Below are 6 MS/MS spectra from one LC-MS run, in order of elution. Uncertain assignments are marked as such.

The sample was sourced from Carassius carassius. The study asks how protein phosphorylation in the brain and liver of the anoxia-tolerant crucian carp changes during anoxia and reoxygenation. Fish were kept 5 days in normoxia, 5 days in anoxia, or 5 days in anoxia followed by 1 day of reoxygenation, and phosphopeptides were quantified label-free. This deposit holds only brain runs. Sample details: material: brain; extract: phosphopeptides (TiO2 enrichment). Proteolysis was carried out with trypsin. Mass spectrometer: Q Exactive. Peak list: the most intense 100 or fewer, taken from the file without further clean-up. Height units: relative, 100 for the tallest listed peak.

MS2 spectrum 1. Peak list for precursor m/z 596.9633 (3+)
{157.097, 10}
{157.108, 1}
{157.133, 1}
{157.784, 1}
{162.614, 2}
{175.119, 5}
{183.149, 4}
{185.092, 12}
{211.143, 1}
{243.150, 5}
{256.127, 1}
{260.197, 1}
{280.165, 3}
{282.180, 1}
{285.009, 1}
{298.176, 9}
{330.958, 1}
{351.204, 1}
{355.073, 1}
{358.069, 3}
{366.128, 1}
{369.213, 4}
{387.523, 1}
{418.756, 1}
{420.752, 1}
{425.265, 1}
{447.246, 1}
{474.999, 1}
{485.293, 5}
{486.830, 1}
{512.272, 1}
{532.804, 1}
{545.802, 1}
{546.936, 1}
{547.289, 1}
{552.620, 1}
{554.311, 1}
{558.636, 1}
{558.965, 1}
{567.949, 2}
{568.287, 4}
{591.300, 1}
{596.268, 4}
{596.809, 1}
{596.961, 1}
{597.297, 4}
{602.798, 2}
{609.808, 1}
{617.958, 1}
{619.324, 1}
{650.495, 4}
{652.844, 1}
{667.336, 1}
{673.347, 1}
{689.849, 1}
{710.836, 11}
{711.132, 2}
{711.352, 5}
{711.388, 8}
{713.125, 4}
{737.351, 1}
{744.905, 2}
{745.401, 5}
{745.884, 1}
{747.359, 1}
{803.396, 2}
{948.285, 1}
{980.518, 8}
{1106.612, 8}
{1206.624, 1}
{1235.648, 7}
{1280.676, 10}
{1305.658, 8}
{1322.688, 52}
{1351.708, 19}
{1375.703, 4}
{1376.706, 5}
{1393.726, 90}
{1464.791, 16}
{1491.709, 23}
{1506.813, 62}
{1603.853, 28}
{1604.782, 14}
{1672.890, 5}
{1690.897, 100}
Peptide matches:
1) SPLASEGRLS(ph)PEPGRR - secure, 99%
Chemical formula: C71H122N25O27P
Precursor neutral mass: 1787.868 Da
Order not shown by the fragments: S5-E6, G7-S10, P11-E12, P13-R15
Ion assignments: {"157.097": "a(2)", "157.108": "y(1)-H2O", "175.119": "y(1)", "183.149": "internal-PL-CO", "185.092": "b(2)", "211.143": "internal-PL", "243.150": "y(4)^2", "280.165": "b(3)-H2O", "282.180": "internal-PLA", "298.176": "b(3)", "351.204": "b(4)-H2O", "369.213": "b(4)", "447.246": "b(9)-H2O^2", "485.293": "y(4)", "567.949": "y(15)^3", "596.961": "precursor^3", "602.798": "y(10)^2", "710.836": "y(12)^2", "711.388": "y(6)", "737.351": "y(13)-H2O^2", "980.518": "b(10)-H3PO4", "1106.612": "y(10)-H3PO4", "1235.648": "y(11)-H3PO4", "1322.688": "y(12)-H3PO4", "1393.726": "y(13)-H3PO4", "1491.709": "y(13)", "1506.813": "y(14)-H3PO4", "1603.853": "y(15)-H3PO4", "1604.782": "y(14)"}

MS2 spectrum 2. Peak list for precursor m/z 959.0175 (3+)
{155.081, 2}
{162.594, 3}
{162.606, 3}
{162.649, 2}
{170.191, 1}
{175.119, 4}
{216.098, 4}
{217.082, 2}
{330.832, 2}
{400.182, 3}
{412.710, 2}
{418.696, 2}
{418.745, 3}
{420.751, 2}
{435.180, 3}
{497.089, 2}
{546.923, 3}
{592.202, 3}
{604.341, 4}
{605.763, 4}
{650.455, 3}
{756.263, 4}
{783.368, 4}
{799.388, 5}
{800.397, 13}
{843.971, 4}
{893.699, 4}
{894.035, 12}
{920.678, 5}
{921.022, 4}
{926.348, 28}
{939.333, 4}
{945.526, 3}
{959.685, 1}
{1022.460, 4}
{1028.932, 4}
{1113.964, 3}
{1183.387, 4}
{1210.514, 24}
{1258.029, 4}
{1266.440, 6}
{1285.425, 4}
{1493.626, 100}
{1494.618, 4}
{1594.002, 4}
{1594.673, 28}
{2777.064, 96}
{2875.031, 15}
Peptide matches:
1) SRS(ph)DTENS(ph)EDTPGEGMC(cam)EESVKDR - outside chance, 35%
2) S(ph)RSDTENS(ph)EDTPGEGMC(cam)EESVKDR - outside chance, 30%
3) SRSDT(ph)ENS(ph)EDTPGEGMC(cam)EESVKDR - outside chance, 10%
4) S(ph)RS(ph)DTENSEDTPGEGMC(cam)EESVKDR - outside chance, 5%
5) anything else - outside chance, 20%
The site of the modification is ambiguous.
Precursor neutral mass: 2874.031 Da
Ion assignments (first sequence): {"155.081": "internal-PG", "175.119": "y(1)", "217.082": "internal-DT", "592.202": "b(10)-H3PO4^2", "604.341": "y(5)", "605.763": "y(10)^2", "756.263": "b(6)", "926.348": "precursor-H3PO4^3", "939.333": "b(8)-H3PO4", "1022.460": "y(8)", "1183.387": "b(10)-H3PO4", "1210.514": "y(10)", "1493.626": "y(13)", "1494.618": "y(13) iso1", "1594.673": "y(14)", "2875.031": "precursor"}

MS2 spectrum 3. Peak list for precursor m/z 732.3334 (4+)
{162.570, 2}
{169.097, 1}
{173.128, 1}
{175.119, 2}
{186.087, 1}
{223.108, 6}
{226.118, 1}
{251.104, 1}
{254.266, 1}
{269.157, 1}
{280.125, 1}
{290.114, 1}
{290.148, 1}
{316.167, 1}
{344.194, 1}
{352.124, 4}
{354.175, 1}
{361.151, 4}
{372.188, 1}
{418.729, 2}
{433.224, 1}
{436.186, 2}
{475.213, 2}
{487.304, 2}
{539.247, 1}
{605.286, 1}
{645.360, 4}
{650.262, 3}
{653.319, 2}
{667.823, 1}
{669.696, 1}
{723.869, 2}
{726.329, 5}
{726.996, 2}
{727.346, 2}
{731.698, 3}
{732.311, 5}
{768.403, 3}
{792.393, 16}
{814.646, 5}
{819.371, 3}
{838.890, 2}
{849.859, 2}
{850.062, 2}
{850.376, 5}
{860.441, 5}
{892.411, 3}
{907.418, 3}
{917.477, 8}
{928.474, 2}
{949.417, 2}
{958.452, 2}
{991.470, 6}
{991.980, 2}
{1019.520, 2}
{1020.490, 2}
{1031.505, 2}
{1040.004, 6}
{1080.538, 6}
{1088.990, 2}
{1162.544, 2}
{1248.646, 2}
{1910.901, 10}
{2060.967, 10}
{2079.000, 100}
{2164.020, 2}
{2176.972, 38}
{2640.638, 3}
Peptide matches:
1) YSQGGGSLPAGS(ph)TTHLDHYGNTGTGGVVR - uncertain, 45%
2) YSQGGGSLPAGST(ph)THLDHYGNTGTGGVVR - outside chance, 20%
3) YSQGGGSLPAGSTT(ph)HLDHYGNTGTGGVVR - outside chance, 20%
The site of the modification is ambiguous.
Precursor neutral mass: 2925.304 Da
Ion assignments (first sequence): {"169.097": "internal-PA", "175.119": "y(1)", "186.087": "internal-QG", "223.108": "a(2)", "226.118": "internal-PAG", "251.104": "b(2)", "361.151": "b(3)-H2O", "436.186": "b(4)", "487.304": "y(5)", "645.360": "y(7)", "726.329": "y(21)^3", "850.062": "y(26)^3", "860.441": "y(9)", "917.477": "y(10)", "991.470": "y(20)-H3PO4^2", "991.980": "y(20)-H3PO4^2 iso1", "1040.004": "y(21)-H3PO4^2", "1080.538": "y(11)", "1088.990": "y(21)^2", "1910.901": "y(19)-H3PO4", "2079.000": "y(21)-H3PO4", "2176.972": "y(21)"}

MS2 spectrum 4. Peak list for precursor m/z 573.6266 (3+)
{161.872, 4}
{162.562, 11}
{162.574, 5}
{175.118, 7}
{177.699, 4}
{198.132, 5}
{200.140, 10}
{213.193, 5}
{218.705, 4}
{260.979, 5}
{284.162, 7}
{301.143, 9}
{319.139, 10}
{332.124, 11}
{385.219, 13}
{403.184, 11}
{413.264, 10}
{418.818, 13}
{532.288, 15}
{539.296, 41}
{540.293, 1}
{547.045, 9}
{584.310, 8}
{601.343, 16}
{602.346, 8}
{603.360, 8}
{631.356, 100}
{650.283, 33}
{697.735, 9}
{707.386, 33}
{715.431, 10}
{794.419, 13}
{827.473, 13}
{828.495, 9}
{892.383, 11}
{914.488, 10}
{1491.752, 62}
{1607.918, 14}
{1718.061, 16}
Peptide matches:
1) RIDFVPVSPAPS(ph)PTR - favoured, 75%
2) RIDFVPVSPAPSPT(ph)R - outside chance, 20%
The site of the modification is ambiguous.
Precursor neutral mass: 1717.858 Da
Ion assignments (first sequence): {"175.118": "y(1)", "284.162": "internal-PVS", "319.139": "y(5)^2", "385.219": "b(3)", "403.184": "y(7)^2", "532.288": "b(4)", "539.296": "y(5)-H3PO4", "603.360": "a(5)", "631.356": "b(5)", "707.386": "y(7)-H3PO4", "794.419": "y(8)-H3PO4", "827.473": "b(7)", "892.383": "y(8)"}

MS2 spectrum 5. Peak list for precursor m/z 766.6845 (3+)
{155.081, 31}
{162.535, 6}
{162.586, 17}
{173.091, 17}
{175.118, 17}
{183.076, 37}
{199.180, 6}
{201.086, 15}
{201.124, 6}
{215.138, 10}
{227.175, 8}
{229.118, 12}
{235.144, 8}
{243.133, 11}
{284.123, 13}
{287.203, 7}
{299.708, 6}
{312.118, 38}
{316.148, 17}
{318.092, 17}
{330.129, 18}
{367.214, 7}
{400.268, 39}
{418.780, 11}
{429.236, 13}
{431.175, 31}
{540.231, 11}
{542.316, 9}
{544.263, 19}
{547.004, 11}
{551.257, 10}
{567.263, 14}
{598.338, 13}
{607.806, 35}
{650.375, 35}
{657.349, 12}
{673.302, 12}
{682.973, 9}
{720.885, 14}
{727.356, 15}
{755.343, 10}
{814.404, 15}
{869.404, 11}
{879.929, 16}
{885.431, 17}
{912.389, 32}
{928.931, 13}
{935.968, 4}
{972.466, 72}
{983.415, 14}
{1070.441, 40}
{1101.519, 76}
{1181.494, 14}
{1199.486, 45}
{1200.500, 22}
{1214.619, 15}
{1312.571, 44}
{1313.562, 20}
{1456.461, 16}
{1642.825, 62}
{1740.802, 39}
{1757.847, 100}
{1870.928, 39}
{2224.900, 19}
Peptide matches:
1) EAELDSDLLIESASEES(ph)PKR - secure, 99%
Chemical formula: C92H153N24O42P
Precursor neutral mass: 2297.032 Da
Order not shown by the fragments: E1-A2, L4-D5, S6-L9, S14-E16, P18-K19
Ion assignments: {"173.091": "a(2)", "175.118": "y(1)", "183.076": "b(2)-H2O", "199.180": "internal-LL-CO", "201.086": "b(2)", "201.124": "internal-LD-CO", "215.138": "internal-EL-CO", "227.175": "internal-LL", "229.118": "internal-LD", "235.144": "y(4)-H3PO4^2", "243.133": "internal-EL", "312.118": "b(3)-H2O", "316.148": "internal-LDS", "318.092": "internal-DSD", "330.129": "b(3)", "400.268": "y(3)", "429.236": "internal-SDLL", "431.175": "internal-LDSD", "540.231": "b(5)-H2O", "551.257": "y(10)-H3PO4^2", "567.263": "y(4)", "607.806": "y(11)-H3PO4^2", "720.885": "y(13)-H3PO4^2", "814.404": "y(7)-H3PO4", "885.431": "y(8)-H3PO4", "912.389": "y(7)", "935.968": "y(17)-H3PO4^2", "972.466": "y(9)-H3PO4", "983.415": "y(8)", "1070.441": "y(9)", "1101.519": "y(10)-H3PO4", "1181.494": "y(10)-H2O", "1199.486": "y(10)", "1200.500": "y(10) iso1", "1312.571": "y(11)", "1642.825": "y(15)-H3PO4", "1740.802": "y(15)", "1757.847": "y(16)-H3PO4", "1870.928": "y(17)-H3PO4"}

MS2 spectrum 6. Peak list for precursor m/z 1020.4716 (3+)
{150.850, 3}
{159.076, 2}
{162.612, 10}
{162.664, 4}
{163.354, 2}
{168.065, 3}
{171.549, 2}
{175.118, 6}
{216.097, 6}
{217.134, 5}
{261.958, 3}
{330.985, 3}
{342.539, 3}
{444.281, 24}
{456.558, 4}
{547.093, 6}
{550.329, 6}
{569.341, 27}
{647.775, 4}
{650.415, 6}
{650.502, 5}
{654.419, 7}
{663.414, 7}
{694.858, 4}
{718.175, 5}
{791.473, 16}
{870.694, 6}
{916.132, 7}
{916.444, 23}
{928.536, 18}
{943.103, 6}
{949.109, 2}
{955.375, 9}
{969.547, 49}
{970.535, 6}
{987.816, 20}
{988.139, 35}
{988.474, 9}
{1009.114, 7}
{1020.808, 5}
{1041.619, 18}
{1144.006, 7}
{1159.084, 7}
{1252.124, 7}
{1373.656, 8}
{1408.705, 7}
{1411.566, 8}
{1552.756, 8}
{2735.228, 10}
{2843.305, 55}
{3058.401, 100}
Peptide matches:
1) TNPFGESGGSKSEES(ph)EDSILHQLYIVR - outside chance, 25%
2) TNPFGESGGSKSEESEDS(ph)ILHQLYIVR - outside chance, 15%
3) TNPFGESGGSKS(ph)EESEDSILHQLYIVR - outside chance, 15%
4) TNPFGESGGS(ph)KSEESEDSILHQLYIVR - outside chance, 15%
5) anything else - outside chance, 30%
The site of the modification is ambiguous.
Precursor neutral mass: 3058.393 Da
Ion assignments (first sequence): {"175.118": "y(1)", "216.097": "b(2)", "550.329": "y(4)", "569.341": "y(9)-NH3^2", "663.414": "y(5)", "791.473": "y(6)", "928.536": "y(7)", "987.816": "precursor-H3PO4^3", "1041.619": "y(8)", "1373.656": "y(25)-H3PO4^2"}